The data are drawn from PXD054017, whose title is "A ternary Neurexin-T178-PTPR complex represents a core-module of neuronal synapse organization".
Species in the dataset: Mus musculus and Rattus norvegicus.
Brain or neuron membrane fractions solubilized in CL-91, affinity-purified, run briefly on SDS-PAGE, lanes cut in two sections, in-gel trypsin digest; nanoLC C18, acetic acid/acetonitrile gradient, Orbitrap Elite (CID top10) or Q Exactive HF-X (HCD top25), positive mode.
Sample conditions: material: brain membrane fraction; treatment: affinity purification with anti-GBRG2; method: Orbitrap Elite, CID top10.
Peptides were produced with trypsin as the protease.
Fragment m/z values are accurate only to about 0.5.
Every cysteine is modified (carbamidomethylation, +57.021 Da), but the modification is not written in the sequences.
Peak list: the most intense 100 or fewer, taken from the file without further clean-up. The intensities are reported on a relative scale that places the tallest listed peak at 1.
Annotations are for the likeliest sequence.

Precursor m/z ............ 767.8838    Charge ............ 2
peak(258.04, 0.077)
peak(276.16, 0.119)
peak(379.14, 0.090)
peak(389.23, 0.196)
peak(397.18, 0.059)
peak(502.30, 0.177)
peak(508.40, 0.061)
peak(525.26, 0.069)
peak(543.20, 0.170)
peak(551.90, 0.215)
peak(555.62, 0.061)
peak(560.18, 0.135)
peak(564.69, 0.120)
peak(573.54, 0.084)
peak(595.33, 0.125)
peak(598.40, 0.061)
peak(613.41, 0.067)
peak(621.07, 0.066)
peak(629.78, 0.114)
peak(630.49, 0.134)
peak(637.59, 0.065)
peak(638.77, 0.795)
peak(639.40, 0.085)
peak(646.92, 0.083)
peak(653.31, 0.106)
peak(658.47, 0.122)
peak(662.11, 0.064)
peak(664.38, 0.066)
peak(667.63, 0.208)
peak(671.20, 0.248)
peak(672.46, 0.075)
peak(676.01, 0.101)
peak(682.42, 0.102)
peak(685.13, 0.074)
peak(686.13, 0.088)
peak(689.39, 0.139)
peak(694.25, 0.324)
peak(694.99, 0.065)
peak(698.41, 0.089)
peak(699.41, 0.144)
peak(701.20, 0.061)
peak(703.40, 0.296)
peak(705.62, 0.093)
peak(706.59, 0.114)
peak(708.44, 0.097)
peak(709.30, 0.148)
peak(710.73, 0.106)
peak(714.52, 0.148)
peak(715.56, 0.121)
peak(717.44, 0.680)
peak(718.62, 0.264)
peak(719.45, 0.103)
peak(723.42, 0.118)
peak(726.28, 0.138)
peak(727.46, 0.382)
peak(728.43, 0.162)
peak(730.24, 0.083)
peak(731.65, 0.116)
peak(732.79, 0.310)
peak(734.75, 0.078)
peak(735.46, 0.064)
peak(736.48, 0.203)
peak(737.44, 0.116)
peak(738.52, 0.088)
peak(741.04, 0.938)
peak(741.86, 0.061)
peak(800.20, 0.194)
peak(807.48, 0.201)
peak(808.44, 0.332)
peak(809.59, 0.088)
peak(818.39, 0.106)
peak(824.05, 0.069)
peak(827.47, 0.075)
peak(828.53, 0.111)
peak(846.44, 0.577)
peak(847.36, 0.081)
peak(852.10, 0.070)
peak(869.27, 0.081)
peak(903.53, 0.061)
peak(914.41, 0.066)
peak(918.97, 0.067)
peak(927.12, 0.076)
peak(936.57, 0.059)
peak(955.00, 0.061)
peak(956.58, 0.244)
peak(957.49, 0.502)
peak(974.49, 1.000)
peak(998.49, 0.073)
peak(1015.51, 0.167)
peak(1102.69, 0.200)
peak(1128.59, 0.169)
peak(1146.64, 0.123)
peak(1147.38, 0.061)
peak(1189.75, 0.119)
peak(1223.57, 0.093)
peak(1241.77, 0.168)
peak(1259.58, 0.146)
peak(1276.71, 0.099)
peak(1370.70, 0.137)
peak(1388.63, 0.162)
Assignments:
  276.16 y2
  389.23 y3
  502.30 y4
  717.44 y6
  846.44 y7
  974.49 y8
  1102.69 y9
  551.90 y9^2+
  1189.75 y10
  595.33 y10^2+
  1276.71 y11
  638.77 y11^2+
  703.40 y12^2+
  689.39 b6
  818.39 b7
  1146.64 b10
  1259.58 b11
  1388.63 b12
  258.04 y2-18
  613.41 y5-17
  699.41 y6-18
  957.49 y8-17
  543.20 b5-18
  671.20 b6-18
  1015.51 b9-18
  1128.59 b10-18
  1370.70 b12-18
  630.49 y5 or b11^2+
  718.62 y6 iso1
  847.36 y7 iso1
Best candidate: EESSKQESQLLEK [confident]
Modified residues: none
Precursor error: +0.5 ppm
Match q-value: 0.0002
Measured neutral mass: 1533.753 Da